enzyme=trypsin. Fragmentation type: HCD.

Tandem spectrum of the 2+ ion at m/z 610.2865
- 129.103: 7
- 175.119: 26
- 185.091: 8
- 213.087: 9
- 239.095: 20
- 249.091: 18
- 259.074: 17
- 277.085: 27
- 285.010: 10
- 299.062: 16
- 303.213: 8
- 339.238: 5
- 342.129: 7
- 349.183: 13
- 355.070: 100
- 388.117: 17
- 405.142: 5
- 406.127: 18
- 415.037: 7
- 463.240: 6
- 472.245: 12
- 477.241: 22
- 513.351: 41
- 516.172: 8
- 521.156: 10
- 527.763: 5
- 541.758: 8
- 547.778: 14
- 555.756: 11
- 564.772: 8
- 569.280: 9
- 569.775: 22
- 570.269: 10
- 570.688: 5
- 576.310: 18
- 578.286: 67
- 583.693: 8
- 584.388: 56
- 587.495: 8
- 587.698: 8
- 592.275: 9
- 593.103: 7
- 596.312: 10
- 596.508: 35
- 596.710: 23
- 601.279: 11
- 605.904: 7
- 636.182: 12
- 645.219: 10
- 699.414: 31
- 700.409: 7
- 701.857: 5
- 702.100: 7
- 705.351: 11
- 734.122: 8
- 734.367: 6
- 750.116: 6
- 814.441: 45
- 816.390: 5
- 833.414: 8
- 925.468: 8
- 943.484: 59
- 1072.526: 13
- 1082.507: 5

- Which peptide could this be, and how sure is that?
  M[+15.9949]EEDDAPIKR
Conf.: 99%
Next best: none close

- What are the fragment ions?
  175.12 (y1), 213.09 (b2-CH4SO), 249.09 (a2), 259.07 (b2-H2O), 277.09 (b2), 303.21 (y2), 339.24 (int(PIK)), 342.13 (b3-CH4SO), 388.12 (b3-H2O), 406.13 (b3), 463.24 (y8-H2O^2), 472.25 (y8^2), 513.35 (y4), 521.16 (b4), 527.76 (y9-H2O^2), 578.29 (prec-CH4SO^2), 584.39 (y5), 601.28 (prec-H2O^2), 636.18 (b5), 699.41 (y6), 814.44 (y7), 925.47 (y8-H2O), 943.48 (y8), 1072.53 (y9)

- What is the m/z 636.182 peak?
  The ion b5 accounts for m/z 636.182: the first 5 residues (MEEDD), charge 1+.